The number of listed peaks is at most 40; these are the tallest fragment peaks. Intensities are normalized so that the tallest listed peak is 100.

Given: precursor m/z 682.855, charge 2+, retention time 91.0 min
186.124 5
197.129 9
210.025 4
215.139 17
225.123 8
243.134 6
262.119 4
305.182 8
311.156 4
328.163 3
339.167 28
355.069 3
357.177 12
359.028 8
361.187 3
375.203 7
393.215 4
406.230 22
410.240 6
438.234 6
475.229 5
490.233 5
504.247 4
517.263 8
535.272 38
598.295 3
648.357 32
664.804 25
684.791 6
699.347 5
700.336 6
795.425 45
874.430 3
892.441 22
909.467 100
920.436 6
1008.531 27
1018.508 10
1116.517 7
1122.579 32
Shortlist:
#1 ELNVNFIETSAK (confidence 0.99)
Mods: none
Formula: C60H97N15O21
Monoisotopic mass: 1363.6983 Da
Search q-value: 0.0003
Observed mass: 1363.695 Da
Order not shown by the fragments: E1-L2, S10-K12
Ion assignments: 305.182: y3, 406.230: y4, 535.272: y5, 648.357: y6, 795.425: y7, 909.467: y8, 1008.531: y9, 1122.579: y10, 243.134: b2, 357.177: b3, 517.263: y5-H2O, 892.441: y8-NH3, 225.123: b2-H2O, 339.167: b3-H2O, 438.234: b4-H2O, 699.347: b6-H2O, 700.336: b6-NH3, 215.139: a2, 262.119: int. NF, 328.163: int. NVN, 361.187: int. VNF, 375.203: int. NFI, 475.229: int. NVNF, 504.247: int. NFIE

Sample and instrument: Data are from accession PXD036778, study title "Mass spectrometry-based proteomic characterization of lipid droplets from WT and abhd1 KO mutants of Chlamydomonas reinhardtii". Sample source (organism): Chlamydomonas reinhardtii. Conditions of this sample: material: isolated lipid droplets; treatment: nitrogen starvation; genotype: wild type. Proteins were proteolysed with trypsin. What were the spectra measured on? Q Exactive HF.